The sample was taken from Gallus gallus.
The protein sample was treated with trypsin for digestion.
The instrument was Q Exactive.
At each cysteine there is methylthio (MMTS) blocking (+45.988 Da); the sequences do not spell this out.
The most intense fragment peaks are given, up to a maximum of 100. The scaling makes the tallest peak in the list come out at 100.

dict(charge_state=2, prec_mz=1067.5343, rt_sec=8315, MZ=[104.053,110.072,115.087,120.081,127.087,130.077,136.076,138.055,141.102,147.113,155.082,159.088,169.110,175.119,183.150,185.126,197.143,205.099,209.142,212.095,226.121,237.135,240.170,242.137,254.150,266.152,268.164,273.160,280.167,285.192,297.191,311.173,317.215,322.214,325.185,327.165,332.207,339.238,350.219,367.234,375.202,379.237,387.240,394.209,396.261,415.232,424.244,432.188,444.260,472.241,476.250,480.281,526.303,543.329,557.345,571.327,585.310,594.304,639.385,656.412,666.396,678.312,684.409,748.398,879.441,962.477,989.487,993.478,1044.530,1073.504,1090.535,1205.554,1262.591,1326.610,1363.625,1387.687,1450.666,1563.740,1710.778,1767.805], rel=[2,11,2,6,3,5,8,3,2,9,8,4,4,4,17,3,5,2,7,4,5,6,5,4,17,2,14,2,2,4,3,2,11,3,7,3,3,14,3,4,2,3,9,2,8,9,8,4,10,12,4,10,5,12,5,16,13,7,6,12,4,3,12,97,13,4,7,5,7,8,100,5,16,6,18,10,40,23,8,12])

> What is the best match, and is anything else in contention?
VGPLGFLSTGDPNMPGNYGLK
Confidence: 99%

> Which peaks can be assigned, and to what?
m/z 1090.535: y10
m/z 748.398: y7
m/z 1450.666: y14
m/z 1563.740: y15
m/z 1363.625: y13
m/z 254.150: b3
m/z 1262.591: y12
m/z 571.327: b6
m/z 268.164: int GPL
m/z 339.238: a4
m/z 879.441: y8
m/z 1767.805: y17
m/z 543.329: a6
m/z 684.409: b7
m/z 656.412: a7
m/z 317.215: y3
m/z 480.281: y4
m/z 415.232: int PLGF
m/z 147.113: y1
m/z 136.076: imm. Y
m/z 1073.504: y10-NH3
m/z 155.082: int GP
m/z 325.185: int GPLG
m/z 989.487: y19++
m/z 1044.530: b11
m/z 120.081: imm. F
m/z 1205.554: y11
m/z 993.478: y9
m/z 666.396: b7-H2O
m/z 367.234: b4
m/z 432.188: int PGNY
m/z 127.087: int GP-CO
m/z 205.099: int GF
m/z 104.053: imm. M

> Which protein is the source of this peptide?
Carboxylic ester hydrolase (CEL, A0A8V1ALS7), residues 181 to 201.

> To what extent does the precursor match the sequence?
Theoretical m/z 1067.5355; mass error -1.1 ppm.

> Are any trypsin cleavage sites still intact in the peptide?
It has none.

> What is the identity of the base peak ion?
That's y10 at m/z 1090.535, in other words the last 10 residues (PNMPGNYGLK), charge 1+.